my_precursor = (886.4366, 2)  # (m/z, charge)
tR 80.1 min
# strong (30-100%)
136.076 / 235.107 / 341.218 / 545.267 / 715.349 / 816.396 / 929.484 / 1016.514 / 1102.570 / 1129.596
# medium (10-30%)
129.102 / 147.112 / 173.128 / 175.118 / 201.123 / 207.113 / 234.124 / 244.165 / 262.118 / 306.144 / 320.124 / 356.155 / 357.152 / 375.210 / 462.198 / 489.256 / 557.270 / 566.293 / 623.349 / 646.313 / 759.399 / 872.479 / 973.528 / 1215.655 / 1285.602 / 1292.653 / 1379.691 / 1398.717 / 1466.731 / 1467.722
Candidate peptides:
1. YAASSYLSLTPEQWR - 99%
PTMs: none
Formula: C81H118N20O25
Precursor mass error: +0.5 ppm
Bonds covered: 11 of 14
Source protein: Immunoglobulin lambda-like polypeptide 1 (IGLL1, P15814)
Precursor neutral mass: 1770.859 Da
Order not shown by the fragments: Y1-A2, P11-E12, Q13-W14
Peak annotations: 136.076 imm(Y); 173.128 internal-LS-CO; 175.118 y1; 201.123 internal-LS; 207.113 a2; 235.107 b2; 306.144 b3; 462.198 b5-H2O; 489.256 y3; 715.349 y5; 816.396 y6; 929.484 y7; 1016.514 y8; 1129.596 y9; 1292.653 y10; 1379.691 y11; 1466.731 y12; 1467.722 y12 isotope

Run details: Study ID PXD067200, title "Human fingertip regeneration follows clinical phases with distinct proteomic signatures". Taxonomy: Homo sapiens. The sample: material: wound fluid; clinical group: fingertip amputation wound; treatment: silicone finger cap. Digestion enzyme: trypsin. The mass spectrometer was Q Exactive HF.